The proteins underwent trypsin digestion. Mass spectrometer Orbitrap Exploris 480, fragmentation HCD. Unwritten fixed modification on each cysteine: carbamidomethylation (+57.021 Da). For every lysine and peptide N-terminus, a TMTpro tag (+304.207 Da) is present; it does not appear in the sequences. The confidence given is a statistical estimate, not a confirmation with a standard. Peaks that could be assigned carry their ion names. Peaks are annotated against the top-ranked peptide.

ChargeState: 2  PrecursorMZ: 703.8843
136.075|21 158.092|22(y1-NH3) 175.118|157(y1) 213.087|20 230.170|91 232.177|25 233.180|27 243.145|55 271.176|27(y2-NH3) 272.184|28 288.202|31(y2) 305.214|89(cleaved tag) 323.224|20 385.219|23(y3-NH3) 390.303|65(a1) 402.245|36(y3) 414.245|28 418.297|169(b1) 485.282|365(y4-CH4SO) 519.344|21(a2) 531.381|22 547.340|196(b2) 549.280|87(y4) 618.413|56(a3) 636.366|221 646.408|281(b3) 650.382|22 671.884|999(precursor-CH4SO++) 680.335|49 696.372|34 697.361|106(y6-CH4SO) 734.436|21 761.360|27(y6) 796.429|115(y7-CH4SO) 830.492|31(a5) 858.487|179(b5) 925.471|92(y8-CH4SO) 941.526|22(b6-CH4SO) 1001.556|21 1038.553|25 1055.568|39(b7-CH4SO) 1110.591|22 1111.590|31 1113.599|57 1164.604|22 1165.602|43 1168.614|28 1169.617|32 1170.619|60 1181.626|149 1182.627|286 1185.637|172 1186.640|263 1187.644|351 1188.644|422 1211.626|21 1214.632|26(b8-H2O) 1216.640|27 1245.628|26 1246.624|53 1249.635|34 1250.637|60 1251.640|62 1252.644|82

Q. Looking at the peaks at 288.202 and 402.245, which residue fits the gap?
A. The peaks are 114.043 apart, matching asparagine (N) with residue mass 114.043.

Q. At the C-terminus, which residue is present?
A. Arginine, R.

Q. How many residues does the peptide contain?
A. A total of 9 residues.

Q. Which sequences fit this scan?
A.
1) LEVPDM[Oxidation]NIR | secure